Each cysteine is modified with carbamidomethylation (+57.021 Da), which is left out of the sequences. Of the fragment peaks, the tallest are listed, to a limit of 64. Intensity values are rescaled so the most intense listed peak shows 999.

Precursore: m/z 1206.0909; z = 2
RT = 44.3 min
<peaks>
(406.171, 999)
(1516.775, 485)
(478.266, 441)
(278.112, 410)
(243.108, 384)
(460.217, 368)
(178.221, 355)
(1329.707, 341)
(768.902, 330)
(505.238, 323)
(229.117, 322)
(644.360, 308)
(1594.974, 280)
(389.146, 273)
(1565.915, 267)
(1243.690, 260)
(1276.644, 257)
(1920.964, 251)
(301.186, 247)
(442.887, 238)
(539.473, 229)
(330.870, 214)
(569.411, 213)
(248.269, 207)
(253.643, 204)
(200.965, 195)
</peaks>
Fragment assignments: y4+ 478.266; b2+ 278.112; b3+ 406.171; b4+ 505.238; y3-CH4SO+ 301.186; y6-CH4SO+ 644.360; y13-CH4SO+ 1329.707; b3-NH3+ 389.146
Peptide call: YNQVIDVWTSANAQLTELAM[+15.9949]K
Confidence: 60%
Lower-ranked matches: anything else (40%)
Neutral mass: 2410.167 Da

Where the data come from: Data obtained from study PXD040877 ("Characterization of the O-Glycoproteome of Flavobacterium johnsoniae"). The sample is from Flavobacterium johnsoniae UW101. Experimental condition: strain: UW101; material: soluble fraction; extract: SDS-PAGE gel bands, trypsin digest. Proteins were cut into peptides with trypsin. Data acquired on Orbitrap Fusion Lumos.